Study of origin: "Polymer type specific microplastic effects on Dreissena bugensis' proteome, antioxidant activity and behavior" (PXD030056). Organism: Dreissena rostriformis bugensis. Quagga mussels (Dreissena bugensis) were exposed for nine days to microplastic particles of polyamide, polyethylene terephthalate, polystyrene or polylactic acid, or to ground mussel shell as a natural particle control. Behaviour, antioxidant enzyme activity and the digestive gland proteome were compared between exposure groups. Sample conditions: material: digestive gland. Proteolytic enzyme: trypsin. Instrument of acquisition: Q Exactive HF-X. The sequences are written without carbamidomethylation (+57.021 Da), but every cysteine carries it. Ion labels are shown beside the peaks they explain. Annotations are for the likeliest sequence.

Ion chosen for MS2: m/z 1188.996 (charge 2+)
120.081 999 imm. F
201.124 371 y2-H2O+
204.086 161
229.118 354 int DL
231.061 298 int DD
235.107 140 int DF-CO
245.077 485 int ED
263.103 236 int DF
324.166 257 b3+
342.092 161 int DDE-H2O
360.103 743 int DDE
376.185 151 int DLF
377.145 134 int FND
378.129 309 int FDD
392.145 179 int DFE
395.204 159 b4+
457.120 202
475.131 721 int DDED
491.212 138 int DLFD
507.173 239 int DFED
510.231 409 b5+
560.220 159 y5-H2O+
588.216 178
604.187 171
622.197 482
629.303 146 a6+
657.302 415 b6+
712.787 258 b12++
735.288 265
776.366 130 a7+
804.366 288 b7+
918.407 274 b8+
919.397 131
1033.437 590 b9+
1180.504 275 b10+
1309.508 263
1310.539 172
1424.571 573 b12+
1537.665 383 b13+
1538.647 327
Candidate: SVHADFFNDFEDLFDDEDLS
Est. probability: 99%
Runners-up: nothing close
Calculated monoisotopic mass: 2375.9706 Da
Source protein: COP9 signalosome complex subunit 9 (DPMN_136142, A0A9D4G272)
Position in protein: 40-59
Order taken from the database: S1-H3, E11-D12, F14-S20